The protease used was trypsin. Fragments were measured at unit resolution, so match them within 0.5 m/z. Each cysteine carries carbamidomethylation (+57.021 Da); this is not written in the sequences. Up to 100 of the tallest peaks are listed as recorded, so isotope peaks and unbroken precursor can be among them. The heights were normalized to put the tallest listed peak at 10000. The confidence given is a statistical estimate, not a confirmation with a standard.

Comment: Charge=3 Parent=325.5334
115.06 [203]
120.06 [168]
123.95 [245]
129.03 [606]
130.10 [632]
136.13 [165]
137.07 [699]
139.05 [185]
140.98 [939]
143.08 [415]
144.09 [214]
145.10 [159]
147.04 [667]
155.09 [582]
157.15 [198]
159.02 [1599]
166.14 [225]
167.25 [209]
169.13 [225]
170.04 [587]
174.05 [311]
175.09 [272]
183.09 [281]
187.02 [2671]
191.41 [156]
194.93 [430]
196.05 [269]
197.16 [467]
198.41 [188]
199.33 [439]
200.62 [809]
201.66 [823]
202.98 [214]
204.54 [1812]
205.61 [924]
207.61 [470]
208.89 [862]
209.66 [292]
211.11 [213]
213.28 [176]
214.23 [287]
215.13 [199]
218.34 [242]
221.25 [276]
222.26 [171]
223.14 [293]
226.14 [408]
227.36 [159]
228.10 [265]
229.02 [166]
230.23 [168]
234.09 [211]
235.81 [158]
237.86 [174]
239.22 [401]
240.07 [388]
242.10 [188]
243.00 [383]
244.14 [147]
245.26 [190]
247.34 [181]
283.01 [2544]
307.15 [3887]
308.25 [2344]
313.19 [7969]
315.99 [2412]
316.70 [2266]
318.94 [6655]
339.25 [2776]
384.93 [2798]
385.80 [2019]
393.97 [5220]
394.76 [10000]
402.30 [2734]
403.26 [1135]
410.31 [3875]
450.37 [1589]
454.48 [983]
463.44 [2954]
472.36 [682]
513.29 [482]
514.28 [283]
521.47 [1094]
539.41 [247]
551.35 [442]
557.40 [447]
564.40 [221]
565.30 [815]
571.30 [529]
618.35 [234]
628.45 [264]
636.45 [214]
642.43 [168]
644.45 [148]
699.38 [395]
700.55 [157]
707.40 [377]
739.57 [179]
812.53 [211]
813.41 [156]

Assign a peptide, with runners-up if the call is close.
GEK[Label:13C(6)15N(2)]LEAAIK[Label:13C(6)15N(2)] - 0.95

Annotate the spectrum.
155.09 = y1+ | 159.02 = a2+ | 187.02 = b2+ | 283.01 = b5++ | 318.94 = b6++ | 339.25 = y3+ | 394.76 = y7++ | 410.31 = y4+ | 450.37 = y8-H2O++ | 539.41 = y5+ | 565.30 = b5+ | 636.45 = b6+ | 707.40 = b7+